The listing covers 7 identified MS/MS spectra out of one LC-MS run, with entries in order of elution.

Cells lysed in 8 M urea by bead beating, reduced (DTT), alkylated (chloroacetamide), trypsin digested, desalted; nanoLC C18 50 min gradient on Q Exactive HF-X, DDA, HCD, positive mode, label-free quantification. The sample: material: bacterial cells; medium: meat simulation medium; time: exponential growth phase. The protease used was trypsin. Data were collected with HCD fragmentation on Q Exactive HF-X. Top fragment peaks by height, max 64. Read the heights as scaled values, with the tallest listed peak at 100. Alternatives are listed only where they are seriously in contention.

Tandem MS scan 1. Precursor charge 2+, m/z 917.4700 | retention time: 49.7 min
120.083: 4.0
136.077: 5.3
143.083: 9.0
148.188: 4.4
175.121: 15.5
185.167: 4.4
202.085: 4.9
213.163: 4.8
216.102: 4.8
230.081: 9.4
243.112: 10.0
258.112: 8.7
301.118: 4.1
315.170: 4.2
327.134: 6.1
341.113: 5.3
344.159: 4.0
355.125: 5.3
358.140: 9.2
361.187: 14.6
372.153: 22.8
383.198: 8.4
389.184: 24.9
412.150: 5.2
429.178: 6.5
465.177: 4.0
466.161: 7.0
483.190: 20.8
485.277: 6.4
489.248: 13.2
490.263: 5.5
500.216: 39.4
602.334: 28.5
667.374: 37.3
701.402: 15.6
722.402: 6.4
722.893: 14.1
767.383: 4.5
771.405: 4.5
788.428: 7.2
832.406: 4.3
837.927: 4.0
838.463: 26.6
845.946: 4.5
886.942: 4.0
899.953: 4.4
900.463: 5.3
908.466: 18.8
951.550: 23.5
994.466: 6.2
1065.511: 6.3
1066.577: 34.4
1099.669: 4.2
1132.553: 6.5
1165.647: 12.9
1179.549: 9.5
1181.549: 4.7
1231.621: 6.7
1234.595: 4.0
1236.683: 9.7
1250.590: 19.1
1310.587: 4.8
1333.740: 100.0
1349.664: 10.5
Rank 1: VLNSAVANAENNFSLDR, probability 0.90
Modified residues: none
Precursor mass error: +12.9 ppm
Matched intensity: 15%
Bond coverage: 8 of 16
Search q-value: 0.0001
Neutral mass: 1832.925 Da
Residues the ladder does not order: V1-L2, N3-A5, E10-F13, S14-D16
Ion assignments:
120.083: 4.0 immonium F
136.077: 5.3 ?
143.083: 9.0 ?
148.188: 4.4 ?
175.121: 15.5 y1
185.167: 4.4 a2
202.085: 4.9 ?
213.163: 4.8 b2
216.102: 4.8 ?
230.081: 9.4 ?
243.112: 10.0 ?
258.112: 8.7 ?
301.118: 4.1 ?
315.170: 4.2 ?
327.134: 6.1 ?
341.113: 5.3 ?
344.159: 4.0 ?
355.125: 5.3 ?
358.140: 9.2 ?
361.187: 14.6 ?
372.153: 22.8 ?
383.198: 8.4 ?
389.184: 24.9 ?
412.150: 5.2 ?
429.178: 6.5 ?
465.177: 4.0 ?
466.161: 7.0 ?
483.190: 20.8 ?
485.277: 6.4 b5
489.248: 13.2 ?
490.263: 5.5 y4
500.216: 39.4 ?
602.334: 28.5 ?
667.374: 37.3 ?
701.402: 15.6 ?
722.402: 6.4 ?
722.893: 14.1 ?
767.383: 4.5 ?
771.405: 4.5 ?
788.428: 7.2 ?
832.406: 4.3 ?
837.927: 4.0 ?
838.463: 26.6 ?
845.946: 4.5 ?
886.942: 4.0 ?
899.953: 4.4 ?
900.463: 5.3 ?
908.466: 18.8 p-H2O++
951.550: 23.5 ?
994.466: 6.2 y8
1065.511: 6.3 y9
1066.577: 34.4 ?
1099.669: 4.2 ?
1132.553: 6.5 ?
1165.647: 12.9 ?
1179.549: 9.5 y10
1181.549: 4.7 ?
1231.621: 6.7 ?
1234.595: 4.0 ?
1236.683: 9.7 ?
1250.590: 19.1 y11
1310.587: 4.8 ?
1333.740: 100.0 ?
1349.664: 10.5 y12

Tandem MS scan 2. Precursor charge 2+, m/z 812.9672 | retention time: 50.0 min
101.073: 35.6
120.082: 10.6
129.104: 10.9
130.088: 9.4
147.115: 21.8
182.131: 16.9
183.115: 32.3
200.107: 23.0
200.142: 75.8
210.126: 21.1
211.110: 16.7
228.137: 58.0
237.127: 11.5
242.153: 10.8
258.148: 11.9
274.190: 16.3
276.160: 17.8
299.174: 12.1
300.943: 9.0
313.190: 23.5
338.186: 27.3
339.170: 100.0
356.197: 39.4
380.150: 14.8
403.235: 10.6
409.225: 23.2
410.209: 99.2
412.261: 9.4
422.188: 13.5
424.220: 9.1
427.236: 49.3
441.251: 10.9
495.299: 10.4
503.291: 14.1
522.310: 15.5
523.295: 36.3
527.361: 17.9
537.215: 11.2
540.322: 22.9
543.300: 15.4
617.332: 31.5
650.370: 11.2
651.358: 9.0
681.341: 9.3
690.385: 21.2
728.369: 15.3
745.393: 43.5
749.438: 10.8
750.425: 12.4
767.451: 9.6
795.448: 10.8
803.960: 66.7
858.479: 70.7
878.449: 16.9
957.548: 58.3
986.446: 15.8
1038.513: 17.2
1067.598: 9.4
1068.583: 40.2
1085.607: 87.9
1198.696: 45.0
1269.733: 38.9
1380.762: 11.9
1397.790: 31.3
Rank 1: QVQAIQVIQNNIEK, probability 0.99
Modified residues: none
Precursor mass error: +15.6 ppm
Matched intensity: 83%
Bond coverage: 11 of 13
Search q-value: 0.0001
Neutral mass: 1623.920 Da
Residues the ladder does not order: Q1-V2, N11-I12
Ion assignments:
101.073: 35.6 a1
120.082: 10.6 ?
129.104: 10.9 y1-H2O
130.088: 9.4 y1-NH3
147.115: 21.8 y1
182.131: 16.9 ?
183.115: 32.3 ?
200.107: 23.0 internal QA
200.142: 75.8 a2
210.126: 21.1 b2-H2O
211.110: 16.7 b2-NH3
228.137: 58.0 b2
237.127: 11.5 ?
242.153: 10.8 internal IQ
258.148: 11.9 y2-H2O
274.190: 16.3 ?
276.160: 17.8 y2
299.174: 12.1 internal VQA
300.943: 9.0 ?
313.190: 23.5 internal QAI
338.186: 27.3 b3-H2O
339.170: 100.0 b3-NH3
356.197: 39.4 b3
380.150: 14.8 ?
403.235: 10.6 ?
409.225: 23.2 b4-H2O
410.209: 99.2 b4-NH3
412.261: 9.4 internal VQAI
422.188: 13.5 ?
424.220: 9.1 ?
427.236: 49.3 b4
441.251: 10.9 internal QAIQ
495.299: 10.4 ?
503.291: 14.1 y4
522.310: 15.5 b5-H2O
523.295: 36.3 b5-NH3
527.361: 17.9 ?
537.215: 11.2 ?
540.322: 22.9 b5
543.300: 15.4 ?
617.332: 31.5 y5
650.370: 11.2 b6-H2O
651.358: 9.0 b6-NH3
681.341: 9.3 ?
690.385: 21.2 ?
728.369: 15.3 y6-NH3
745.393: 43.5 y6
749.438: 10.8 b7-H2O
750.425: 12.4 b7-NH3
767.451: 9.6 b7
795.448: 10.8 ?
803.960: 66.7 p-H2O++
858.479: 70.7 y7
878.449: 16.9 ?
957.548: 58.3 y8
986.446: 15.8 ?
1038.513: 17.2 ?
1067.598: 9.4 y9-H2O
1068.583: 40.2 y9-NH3
1085.607: 87.9 y9
1198.696: 45.0 y10
1269.733: 38.9 y11
1380.762: 11.9 y12-NH3
1397.790: 31.3 y12

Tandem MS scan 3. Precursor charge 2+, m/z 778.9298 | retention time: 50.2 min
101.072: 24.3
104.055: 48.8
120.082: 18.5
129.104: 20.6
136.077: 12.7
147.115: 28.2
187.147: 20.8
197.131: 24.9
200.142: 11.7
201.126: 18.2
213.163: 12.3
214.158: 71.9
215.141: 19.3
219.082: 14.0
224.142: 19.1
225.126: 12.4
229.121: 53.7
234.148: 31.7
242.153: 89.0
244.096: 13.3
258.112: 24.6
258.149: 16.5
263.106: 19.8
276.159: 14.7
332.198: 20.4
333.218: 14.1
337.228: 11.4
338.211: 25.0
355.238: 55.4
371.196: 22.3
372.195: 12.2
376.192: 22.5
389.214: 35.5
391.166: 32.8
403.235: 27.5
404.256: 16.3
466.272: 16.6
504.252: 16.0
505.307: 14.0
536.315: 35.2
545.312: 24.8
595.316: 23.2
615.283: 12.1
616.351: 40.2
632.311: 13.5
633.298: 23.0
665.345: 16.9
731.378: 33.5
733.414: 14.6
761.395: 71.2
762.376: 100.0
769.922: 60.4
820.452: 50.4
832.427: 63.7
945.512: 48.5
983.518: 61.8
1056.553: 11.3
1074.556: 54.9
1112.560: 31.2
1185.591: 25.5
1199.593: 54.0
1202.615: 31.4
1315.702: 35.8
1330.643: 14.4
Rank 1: QLLQELTDAGVNQK, probability 0.99
Modified residues: none
Precursor mass error: +15.7 ppm
Matched intensity: 51%
Bond coverage: 9 of 13
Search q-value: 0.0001
Neutral mass: 1555.845 Da
Residues the ladder does not order: Q1-L2, G10-Q13
Ion assignments:
101.072: 24.3 a1
104.055: 48.8 ?
120.082: 18.5 ?
129.104: 20.6 y1-H2O
136.077: 12.7 ?
147.115: 28.2 y1
187.147: 20.8 internal LT-CO
197.131: 24.9 internal LT-H2O
200.142: 11.7 ?
201.126: 18.2 ?
213.163: 12.3 ?
214.158: 71.9 a2
215.141: 19.3 internal LT
219.082: 14.0 ?
224.142: 19.1 b2-H2O
225.126: 12.4 b2-NH3
229.121: 53.7 ?
234.148: 31.7 ?
242.153: 89.0 b2
244.096: 13.3 internal DAG
258.112: 24.6 internal QE
258.149: 16.5 y2-NH3
263.106: 19.8 ?
276.159: 14.7 ?
332.198: 20.4 ?
333.218: 14.1 ?
337.228: 11.4 b3-H2O
338.211: 25.0 b3-NH3
355.238: 55.4 b3
371.196: 22.3 internal LQE
372.195: 12.2 y3-NH3
376.192: 22.5 ?
389.214: 35.5 ?
391.166: 32.8 ?
403.235: 27.5 ?
404.256: 16.3 ?
466.272: 16.6 b4-NH3
504.252: 16.0 ?
505.307: 14.0 ?
536.315: 35.2 ?
545.312: 24.8 y5
595.316: 23.2 b5-NH3
615.283: 12.1 ?
616.351: 40.2 y6
632.311: 13.5 ?
633.298: 23.0 ?
665.345: 16.9 ?
731.378: 33.5 y7
733.414: 14.6 ?
761.395: 71.2 ?
762.376: 100.0 ?
769.922: 60.4 p-H2O++
820.452: 50.4 ?
832.427: 63.7 y8
945.512: 48.5 y9
983.518: 61.8 ?
1056.553: 11.3 y10-H2O
1074.556: 54.9 y10
1112.560: 31.2 ?
1185.591: 25.5 y11-NH3
1199.593: 54.0 ?
1202.615: 31.4 y11
1315.702: 35.8 y12
1330.643: 14.4 ?
Looks chimeric with: LDMSEYSDLTAVSK [z=2] - b2 229.121, y2 234.148, y3 333.218, y4 404.256, y5 505.307, y7 733.414, y8 820.452, y9 983.518, y10 1112.560, y11 1199.593, y12 1330.643

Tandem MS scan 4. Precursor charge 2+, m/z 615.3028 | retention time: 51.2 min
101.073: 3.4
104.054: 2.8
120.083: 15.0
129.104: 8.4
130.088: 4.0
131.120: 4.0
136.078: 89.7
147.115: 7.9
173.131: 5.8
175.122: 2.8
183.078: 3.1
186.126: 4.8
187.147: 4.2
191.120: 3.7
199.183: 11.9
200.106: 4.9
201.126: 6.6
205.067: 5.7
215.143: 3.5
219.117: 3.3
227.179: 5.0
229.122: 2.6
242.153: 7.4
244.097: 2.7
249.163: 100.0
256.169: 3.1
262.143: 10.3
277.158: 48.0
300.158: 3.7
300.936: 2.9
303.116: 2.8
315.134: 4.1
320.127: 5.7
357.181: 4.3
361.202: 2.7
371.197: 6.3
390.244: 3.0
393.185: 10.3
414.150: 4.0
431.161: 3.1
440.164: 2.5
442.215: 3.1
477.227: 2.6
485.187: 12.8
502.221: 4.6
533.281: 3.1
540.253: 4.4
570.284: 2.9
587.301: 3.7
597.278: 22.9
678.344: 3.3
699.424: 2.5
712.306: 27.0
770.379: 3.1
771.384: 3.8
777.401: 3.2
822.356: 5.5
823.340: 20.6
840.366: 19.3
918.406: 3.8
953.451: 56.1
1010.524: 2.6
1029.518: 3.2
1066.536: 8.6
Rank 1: YLLQDGFMDK, probability 0.99
Modified residues: none
Precursor mass error: +9.1 ppm
Matched intensity: 78%
Bond coverage: 9 of 9
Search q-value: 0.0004
Neutral mass: 1228.591 Da
Residues the ladder does not order: none
Ion assignments:
101.073: 3.4 immonium Q
104.054: 2.8 immonium M
120.083: 15.0 immonium F
129.104: 8.4 y1-H2O
130.088: 4.0 y1-NH3
131.120: 4.0 ?
136.078: 89.7 immonium Y
147.115: 7.9 y1
173.131: 5.8 ?
175.122: 2.8 ?
183.078: 3.1 ?
186.126: 4.8 ?
187.147: 4.2 ?
191.120: 3.7 ?
199.183: 11.9 internal LL-CO
200.106: 4.9 ?
201.126: 6.6 ?
205.067: 5.7 ?
215.143: 3.5 ?
219.117: 3.3 ?
227.179: 5.0 internal LL
229.122: 2.6 ?
242.153: 7.4 internal LQ
244.097: 2.7 internal QD
249.163: 100.0 a2
256.169: 3.1 ?
262.143: 10.3 y2
277.158: 48.0 b2
300.158: 3.7 ?
300.936: 2.9 ?
303.116: 2.8 ?
315.134: 4.1 ?
320.127: 5.7 internal DGF
357.181: 4.3 internal LQD
361.202: 2.7 ?
371.197: 6.3 ?
390.244: 3.0 b3
393.185: 10.3 y3
414.150: 4.0 ?
431.161: 3.1 ?
440.164: 2.5 ?
442.215: 3.1 ?
477.227: 2.6 y8++
485.187: 12.8 ?
502.221: 4.6 ?
533.281: 3.1 ?
540.253: 4.4 y4
570.284: 2.9 ?
587.301: 3.7 ?
597.278: 22.9 y5
678.344: 3.3 ?
699.424: 2.5 ?
712.306: 27.0 y6
770.379: 3.1 ?
771.384: 3.8 ?
777.401: 3.2 ?
822.356: 5.5 y7-H2O
823.340: 20.6 y7-NH3
840.366: 19.3 y7
918.406: 3.8 ?
953.451: 56.1 y8
1010.524: 2.6 ?
1029.518: 3.2 ?
1066.536: 8.6 y9

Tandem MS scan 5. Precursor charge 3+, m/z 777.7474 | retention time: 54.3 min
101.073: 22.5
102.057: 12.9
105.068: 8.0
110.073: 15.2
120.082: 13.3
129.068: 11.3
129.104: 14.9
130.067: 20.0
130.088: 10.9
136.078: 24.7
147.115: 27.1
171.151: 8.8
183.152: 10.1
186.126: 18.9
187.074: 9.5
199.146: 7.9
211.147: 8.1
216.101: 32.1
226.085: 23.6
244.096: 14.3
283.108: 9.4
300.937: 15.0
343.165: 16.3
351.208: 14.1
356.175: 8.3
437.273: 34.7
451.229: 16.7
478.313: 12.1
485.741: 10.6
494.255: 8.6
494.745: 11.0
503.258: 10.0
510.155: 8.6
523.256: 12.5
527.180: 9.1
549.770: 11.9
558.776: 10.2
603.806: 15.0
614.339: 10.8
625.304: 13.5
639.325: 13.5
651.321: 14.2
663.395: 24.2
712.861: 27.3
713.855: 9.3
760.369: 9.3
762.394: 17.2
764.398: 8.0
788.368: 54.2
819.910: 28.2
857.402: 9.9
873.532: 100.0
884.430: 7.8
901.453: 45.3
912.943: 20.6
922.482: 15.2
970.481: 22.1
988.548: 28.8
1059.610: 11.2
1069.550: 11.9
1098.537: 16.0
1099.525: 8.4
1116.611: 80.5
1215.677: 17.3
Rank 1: LGHSTEYISQVGADPLGQFAIK, probability 0.90
Modified residues: none
Precursor mass error: +12.7 ppm
Matched intensity: 68%
Bond coverage: 12 of 21
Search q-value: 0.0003
Neutral mass: 2330.220 Da
Residues the ladder does not order: L1-E6, P15-L16, G17-Q18, F19-I21
Ion assignments:
101.073: 22.5 immonium Q
102.057: 12.9 immonium E
105.068: 8.0 ?
110.073: 15.2 immonium H
120.082: 13.3 immonium F
129.068: 11.3 internal GA
129.104: 14.9 y1-H2O
130.067: 20.0 ?
130.088: 10.9 y1-NH3
136.078: 24.7 immonium Y
147.115: 27.1 y1
171.151: 8.8 ?
183.152: 10.1 internal PL-CO
186.126: 18.9 ?
187.074: 9.5 internal AD
199.146: 7.9 ?
211.147: 8.1 internal PL
216.101: 32.1 internal SQ
226.085: 23.6 ?
244.096: 14.3 internal GAD
283.108: 9.4 ?
300.937: 15.0 ?
343.165: 16.3 internal VGAD
351.208: 14.1 ?
356.175: 8.3 ?
437.273: 34.7 y8++
451.229: 16.7 b8++
478.313: 12.1 y4
485.741: 10.6 b9-H2O++
494.255: 8.6 ?
494.745: 11.0 b9++
503.258: 10.0 ?
510.155: 8.6 ?
523.256: 12.5 ?
527.180: 9.1 ?
549.770: 11.9 b10-H2O++
558.776: 10.2 b10++
603.806: 15.0 ?
614.339: 10.8 internal PLGQFA
625.304: 13.5 b6
639.325: 13.5 ?
651.321: 14.2 ?
663.395: 24.2 y6
712.861: 27.3 ?
713.855: 9.3 ?
760.369: 9.3 a7
762.394: 17.2 ?
764.398: 8.0 ?
788.368: 54.2 b7
819.910: 28.2 ?
857.402: 9.9 ?
873.532: 100.0 y8
884.430: 7.8 ?
901.453: 45.3 b8
912.943: 20.6 ?
922.482: 15.2 ?
970.481: 22.1 b9-H2O
988.548: 28.8 y9
1059.610: 11.2 y10
1069.550: 11.9 ?
1098.537: 16.0 b10-H2O
1099.525: 8.4 b10-NH3
1116.611: 80.5 y11
1215.677: 17.3 y12

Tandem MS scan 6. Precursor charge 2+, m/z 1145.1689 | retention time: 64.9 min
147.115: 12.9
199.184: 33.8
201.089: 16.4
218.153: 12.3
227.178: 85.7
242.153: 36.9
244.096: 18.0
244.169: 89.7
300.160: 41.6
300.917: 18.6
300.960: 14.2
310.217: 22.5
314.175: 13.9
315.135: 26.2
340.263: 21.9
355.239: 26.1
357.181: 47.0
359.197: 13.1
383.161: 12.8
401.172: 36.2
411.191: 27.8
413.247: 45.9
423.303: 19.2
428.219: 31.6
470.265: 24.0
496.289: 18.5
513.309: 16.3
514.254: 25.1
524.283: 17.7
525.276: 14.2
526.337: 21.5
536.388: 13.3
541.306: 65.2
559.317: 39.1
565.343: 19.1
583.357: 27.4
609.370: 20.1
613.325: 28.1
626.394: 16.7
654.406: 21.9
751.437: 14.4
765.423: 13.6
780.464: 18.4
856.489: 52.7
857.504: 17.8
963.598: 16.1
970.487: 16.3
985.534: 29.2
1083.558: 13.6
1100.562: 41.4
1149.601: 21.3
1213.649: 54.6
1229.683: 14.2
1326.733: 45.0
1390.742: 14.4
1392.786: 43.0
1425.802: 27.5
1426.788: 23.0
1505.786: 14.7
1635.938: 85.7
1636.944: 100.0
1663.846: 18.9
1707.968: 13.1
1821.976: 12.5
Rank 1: ILLQDAPIVILDEPTVSLDPK, probability 0.99
Modified residues: none
Precursor mass error: +15.4 ppm
Matched intensity: 63%
Bond coverage: 14 of 20
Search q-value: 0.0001
Neutral mass: 2288.323 Da
Residues the ladder does not order: Q4-D5, P7-I8, P14-V16, S17-L18
Ion assignments:
147.115: 12.9 y1
199.184: 33.8 a2
201.089: 16.4 ?
218.153: 12.3 ?
227.178: 85.7 b2
242.153: 36.9 internal LQ
244.096: 18.0 internal QD
244.169: 89.7 y2
300.160: 41.6 ?
300.917: 18.6 ?
300.960: 14.2 ?
310.217: 22.5 internal PIV
314.175: 13.9 ?
315.135: 26.2 internal QDA
340.263: 21.9 b3
355.239: 26.1 internal LLQ
357.181: 47.0 internal LQD
359.197: 13.1 y3
383.161: 12.8 ?
401.172: 36.2 ?
411.191: 27.8 ?
413.247: 45.9 ?
423.303: 19.2 internal PIVI
428.219: 31.6 internal LQDA
470.265: 24.0 internal LLQD
496.289: 18.5 ?
513.309: 16.3 ?
514.254: 25.1 ?
524.283: 17.7 ?
525.276: 14.2 ?
526.337: 21.5 ?
536.388: 13.3 internal PIVIL
541.306: 65.2 y5-H2O
559.317: 39.1 y5
565.343: 19.1 b5-H2O
583.357: 27.4 b5
609.370: 20.1 ?
613.325: 28.1 internal PTVSLD
626.394: 16.7 ?
654.406: 21.9 ?
751.437: 14.4 ?
765.423: 13.6 ?
780.464: 18.4 ?
856.489: 52.7 y8
857.504: 17.8 ?
963.598: 16.1 b9
970.487: 16.3 ?
985.534: 29.2 y9
1083.558: 13.6 ?
1100.562: 41.4 y10
1149.601: 21.3 ?
1213.649: 54.6 y11
1229.683: 14.2 ?
1326.733: 45.0 y12
1390.742: 14.4 ?
1392.786: 43.0 ?
1425.802: 27.5 y13
1426.788: 23.0 ?
1505.786: 14.7 ?
1635.938: 85.7 y15
1636.944: 100.0 y15 isotope
1663.846: 18.9 ?
1707.968: 13.1 ?
1821.976: 12.5 ?
Looks chimeric with: EAAEILSANGAIDQAAADTFIAK [z=2] - b2 201.089, y2 218.153, b4 401.172, b5 514.254, y7 765.423, y15 1505.786, y17 1663.846

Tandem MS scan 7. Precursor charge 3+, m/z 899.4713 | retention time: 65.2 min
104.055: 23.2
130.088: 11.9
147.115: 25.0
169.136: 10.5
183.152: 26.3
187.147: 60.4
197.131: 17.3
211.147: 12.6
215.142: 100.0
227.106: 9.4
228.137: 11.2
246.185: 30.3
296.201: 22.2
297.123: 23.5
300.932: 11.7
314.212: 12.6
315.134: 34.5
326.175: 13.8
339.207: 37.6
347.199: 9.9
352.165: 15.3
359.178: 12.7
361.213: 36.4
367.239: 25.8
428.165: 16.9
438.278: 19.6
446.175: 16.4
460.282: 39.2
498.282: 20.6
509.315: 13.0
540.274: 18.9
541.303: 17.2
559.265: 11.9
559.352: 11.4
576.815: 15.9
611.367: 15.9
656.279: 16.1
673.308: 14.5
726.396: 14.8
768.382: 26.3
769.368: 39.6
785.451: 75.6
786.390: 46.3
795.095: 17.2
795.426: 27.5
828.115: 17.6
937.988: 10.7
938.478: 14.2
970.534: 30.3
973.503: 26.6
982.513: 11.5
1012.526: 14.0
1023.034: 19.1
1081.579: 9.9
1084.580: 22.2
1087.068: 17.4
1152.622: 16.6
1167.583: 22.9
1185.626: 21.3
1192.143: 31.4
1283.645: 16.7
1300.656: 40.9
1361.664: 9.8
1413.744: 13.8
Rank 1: EANMLNIPVVAMIDTNANPEVVDVK, probability 0.99
Modified residues: none
Precursor mass error: +13.3 ppm
Matched intensity: 62%
Bond coverage: 19 of 24
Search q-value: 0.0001
Neutral mass: 2695.392 Da
Residues the ladder does not order: E1-N3, P8-V9, A17-N18, P19-E20
Ion assignments:
104.055: 23.2 immonium M
130.088: 11.9 y1-NH3
147.115: 25.0 y1
169.136: 10.5 internal PV-CO
183.152: 26.3 internal IP-CO
187.147: 60.4 ?
197.131: 17.3 internal PV
211.147: 12.6 internal IP
215.142: 100.0 ?
227.106: 9.4 internal PE
228.137: 11.2 internal LN
246.185: 30.3 y2
296.201: 22.2 internal PVV
297.123: 23.5 b3-H2O
300.932: 11.7 ?
314.212: 12.6 ?
315.134: 34.5 b3
326.175: 13.8 internal PEV
339.207: 37.6 ?
347.199: 9.9 ?
352.165: 15.3 ?
359.178: 12.7 internal NML
361.213: 36.4 y3
367.239: 25.8 internal PVVA
428.165: 16.9 b4-H2O
438.278: 19.6 internal LNIP
446.175: 16.4 b4
460.282: 39.2 y4
498.282: 20.6 internal PVVAM
509.315: 13.0 ?
540.274: 18.9 internal PEVVD
541.303: 17.2 ?
559.265: 11.9 b5
559.352: 11.4 y5
576.815: 15.9 ?
611.367: 15.9 internal PVVAMI
656.279: 16.1 b6-NH3
673.308: 14.5 b6
726.396: 14.8 ?
768.382: 26.3 b7-H2O
769.368: 39.6 b7-NH3
785.451: 75.6 y7
786.390: 46.3 b7
795.095: 17.2 ?
795.426: 27.5 ?
828.115: 17.6 ?
937.988: 10.7 ?
938.478: 14.2 ?
970.534: 30.3 y9
973.503: 26.6 ?
982.513: 11.5 b9
1012.526: 14.0 ?
1023.034: 19.1 ?
1081.579: 9.9 b10
1084.580: 22.2 y10
1087.068: 17.4 ?
1152.622: 16.6 b11
1167.583: 22.9 ?
1185.626: 21.3 y11
1192.143: 31.4 ?
1283.645: 16.7 ?
1300.656: 40.9 y12
1361.664: 9.8 ?
1413.744: 13.8 y13